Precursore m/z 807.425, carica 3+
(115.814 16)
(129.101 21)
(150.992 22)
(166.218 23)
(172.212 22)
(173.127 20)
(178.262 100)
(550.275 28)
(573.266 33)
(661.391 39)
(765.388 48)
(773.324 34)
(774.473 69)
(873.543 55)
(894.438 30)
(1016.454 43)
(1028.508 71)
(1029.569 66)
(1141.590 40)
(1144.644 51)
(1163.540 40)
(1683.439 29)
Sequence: KVGGTIDDTEM[Oxidation]IDGVVLTQTAIK - low, 60%
Observed mass: 2419.253 Da
Explained peaks:
(115.814 16) = ?
(129.101 21) = y1-H2O
(150.992 22) = ?
(166.218 23) = ?
(172.212 22) = ?
(173.127 20) = ?
(178.262 100) = ?
(550.275 28) = ?
(573.266 33) = b11-H2O²⁺
(661.391 39) = y6
(765.388 48) = ?
(773.324 34) = ?
(774.473 69) = y7
(873.543 55) = y8
(894.438 30) = ?
(1016.454 43) = ?
(1028.508 71) = ?
(1029.569 66) = ?
(1141.590 40) = ?
(1144.644 51) = ?
(1163.540 40) = b11
(1683.439 29) = ?

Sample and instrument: Recorded for this sample: organism: Saccharomyces cerevisiae. The proteins had been digested by trypsin. Fragmentation was done with HCD.